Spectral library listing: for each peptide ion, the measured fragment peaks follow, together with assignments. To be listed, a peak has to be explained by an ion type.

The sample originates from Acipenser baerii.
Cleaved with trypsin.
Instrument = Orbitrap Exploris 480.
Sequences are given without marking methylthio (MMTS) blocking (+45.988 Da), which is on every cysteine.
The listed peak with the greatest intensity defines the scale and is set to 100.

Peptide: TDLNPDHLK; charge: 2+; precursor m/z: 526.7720
110.071/15% "imm(H)"
147.113/13% "y1"
189.087/27% "a2"
217.082/61% "b2"
223.155/3% "int HL-CO"
228.134/13% "int LN"
251.151/10% "int HL"
253.094/3% "int DH"
260.197/8% "y2"
305.171/2% "y5(2+)"
312.155/5% "b3-H2O"
330.166/12% "b3"
350.145/20% "int PDH"
366.176/3% "int DHL"
397.256/29% "y3"
463.226/16% "int PDHL"
512.286/9% "y4"
591.327/14% "y5-H2O"
609.335/100% "y5"
723.379/45% "y6"
836.463/28% "y7"
951.493/12% "y8"
Certainty: almost certain

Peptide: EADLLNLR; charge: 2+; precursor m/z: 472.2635
173.092/32% "a2"
175.119/43% "y1"
288.204/11% "y2"
298.102/14% "b3-H2O"
385.223/7% "y3-NH3"
402.247/45% "y3"
498.298/8% "y4-NH3"
515.329/100% "y4"
628.412/27% "y5"
743.444/50% "y6"
814.482/15% "y7"
Certainty: almost certain

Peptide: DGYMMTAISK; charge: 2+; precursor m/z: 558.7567
104.053/7% "imm(M)"
136.075/100% "imm(Y)"
145.061/4% "a2"
147.112/4% "y1"
185.128/1% "int AI"
216.134/3% "y2-H2O"
234.144/17% "y2"
263.089/2% "int MM"
304.133/5% "int MTA"
308.124/3% "a3"
336.119/13% "b3"
347.229/7% "y3"
364.136/3% "int MMT"
435.174/6% "int MMTA"
519.314/12% "y5"
650.355/30% "y6"
781.395/31% "y7"
944.463/2% "y8"
Certainty: almost certain

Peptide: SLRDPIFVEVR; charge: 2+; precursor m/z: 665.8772
120.081/1% "imm(F)"
173.128/4% "a2"
175.119/6% "y1"
201.123/2% "b2"
274.187/10% "y2"
357.222/1% "b3"
472.249/7% "b4"
649.366/2% "y5"
682.393/2% "b6"
829.460/3% "b7"
859.503/14% "y7"
928.524/2% "b8"
956.520/1% "y8-H2O"
1029.576/4% "a9"
1057.568/13% "b9"
1113.608/2% "y9-NH3"
1128.639/1% "a10"
1156.630/1% "b10"
1330.750/100% "prec"
Certainty: almost certain

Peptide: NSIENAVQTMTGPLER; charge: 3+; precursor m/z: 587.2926
101.070/21% "imm(Q)"
104.053/21% "imm(M)"
175.119/21% "y1"
186.088/4% "int NA"
256.129/3% "int TGP"
257.653/7% "y4(2+)"
285.157/5% "int NAV"
304.161/3% "y2"
357.177/6% "int IEN"
417.247/4% "y3"
428.213/5% "int IENA"
444.205/5% "b4"
497.267/7% "y4-NH3"
514.296/23% "y4"
554.296/5% "y5-NH3"
571.320/52% "y5"
612.263/16% "b6-NH3"
629.289/36% "b6"
672.368/100% "y6"
711.336/8% "b7-NH3"
728.356/6% "b7"
785.397/6% "y7-H2O"
803.409/35% "y7"
886.441/10% "y8-H2O"
904.455/59% "y8"
1014.504/6% "y9-H2O"
1032.512/30% "y9"
1113.579/6% "y10-H2O"
Certainty: almost certain